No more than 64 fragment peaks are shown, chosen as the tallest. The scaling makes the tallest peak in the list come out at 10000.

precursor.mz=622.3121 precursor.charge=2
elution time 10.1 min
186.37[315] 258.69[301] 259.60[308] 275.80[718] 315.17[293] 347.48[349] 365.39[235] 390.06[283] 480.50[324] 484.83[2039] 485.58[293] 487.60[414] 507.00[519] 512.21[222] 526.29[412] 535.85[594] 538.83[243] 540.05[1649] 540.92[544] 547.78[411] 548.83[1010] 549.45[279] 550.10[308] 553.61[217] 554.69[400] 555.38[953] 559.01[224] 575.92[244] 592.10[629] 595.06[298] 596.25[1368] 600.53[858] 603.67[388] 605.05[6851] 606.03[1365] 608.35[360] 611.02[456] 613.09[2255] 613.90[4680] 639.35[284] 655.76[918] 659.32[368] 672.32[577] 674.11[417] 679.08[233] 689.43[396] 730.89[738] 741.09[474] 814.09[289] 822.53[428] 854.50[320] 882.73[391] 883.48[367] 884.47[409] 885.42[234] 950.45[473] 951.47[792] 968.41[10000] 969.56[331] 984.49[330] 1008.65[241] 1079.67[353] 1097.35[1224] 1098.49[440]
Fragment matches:
555.38 → y5
968.41 → y10
484.83 → y10^2
548.83 → y11^2
390.06 → b4
883.48 → b9
984.49 → b10
1097.35 → b11
608.35 → y6-H2O
950.45 → y10-H2O
315.17 → b3-H2O
672.32 → b7-NH3
613.09 → p-H2O^2
969.56 → y10 isotope
1098.49 → b11 isotope
Putative IDs:
- FQGGNNAGHTIK (confidence 99%)
Elemental formula: C53H82N18O17
Calculated mass: 1242.6105 Da
Mass error: -0.7 ppm
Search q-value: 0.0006
Neutral mass: 1242.610 Da

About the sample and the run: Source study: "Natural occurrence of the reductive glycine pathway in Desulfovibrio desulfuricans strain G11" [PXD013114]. Taxon: Desulfovibrio falkowii. Tests whether Desulfovibrio desulfuricans strain G11 fixes CO2 through the reductive glycine pathway. Label-free proteomes of cells grown autotrophically (H2/CO2/sulphate) were compared with cells grown heterotrophically with added acetate (acetate/H2/CO2/sulphate), in biological replicates; only two heterotrophic runs are in this set. Recorded for this sample: strain: G11 (DSM 7057); material: cells; medium: heterotrophic (acetate/H2/CO2/sulphate); time: late exponential phase. Digestion: trypsin. Spectra were recorded on LTQ Orbitrap using CID fragmentation. Fragment masses are of low resolution, good to about 0.5 m/z.